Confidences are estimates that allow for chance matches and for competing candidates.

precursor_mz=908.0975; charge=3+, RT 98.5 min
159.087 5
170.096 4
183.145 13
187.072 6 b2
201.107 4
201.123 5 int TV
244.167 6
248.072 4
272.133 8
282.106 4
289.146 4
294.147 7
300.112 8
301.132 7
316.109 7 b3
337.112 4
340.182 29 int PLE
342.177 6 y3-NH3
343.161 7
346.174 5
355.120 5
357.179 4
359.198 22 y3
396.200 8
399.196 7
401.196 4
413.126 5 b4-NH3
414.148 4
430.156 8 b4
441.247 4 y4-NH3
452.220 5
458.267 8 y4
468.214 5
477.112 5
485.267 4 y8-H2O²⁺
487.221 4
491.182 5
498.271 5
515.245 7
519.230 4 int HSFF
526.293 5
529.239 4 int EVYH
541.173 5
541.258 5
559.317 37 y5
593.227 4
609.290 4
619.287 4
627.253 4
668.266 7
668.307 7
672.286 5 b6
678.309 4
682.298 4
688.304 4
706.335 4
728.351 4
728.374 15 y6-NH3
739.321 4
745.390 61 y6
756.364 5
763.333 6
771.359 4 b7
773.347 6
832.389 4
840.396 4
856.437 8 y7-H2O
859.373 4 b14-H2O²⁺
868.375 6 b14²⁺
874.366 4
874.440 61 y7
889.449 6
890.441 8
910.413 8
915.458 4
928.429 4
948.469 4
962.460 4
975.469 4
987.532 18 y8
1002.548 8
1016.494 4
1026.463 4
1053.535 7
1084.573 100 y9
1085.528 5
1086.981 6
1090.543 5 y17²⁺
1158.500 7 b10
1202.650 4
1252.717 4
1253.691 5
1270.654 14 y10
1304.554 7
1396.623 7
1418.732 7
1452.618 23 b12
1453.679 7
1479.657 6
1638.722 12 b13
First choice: GEENIEVYHSFFWPLEWTVPSR - 0.99
Modified residues: none
Precursor error: -5.8 ppm
Matched intensity: 56%
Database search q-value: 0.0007
From protein: Thioredoxin reductase 1, cytoplasmic (Txnrd1, O89049)
Peptide ends: one end was not made by the enzyme
Stretches of unproven order: G1-E2, Y8-S10, P20-R22

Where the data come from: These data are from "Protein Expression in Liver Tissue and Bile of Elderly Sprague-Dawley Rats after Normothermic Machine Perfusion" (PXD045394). The sample was sourced from Rattus norvegicus. Liver tissue homogenized and lyophilized; bile after 6 h perfusion; FASP digestion and desalting; nanoHPLC (UltiMate 3000) coupled to ESI-QTOF Impact II; ProteinScape label-free quantification, emPAI for bile. Sample details: strain: Sprague-Dawley; material: liver tissue. Peptides were produced with trypsin as the protease. Data acquired on impact II.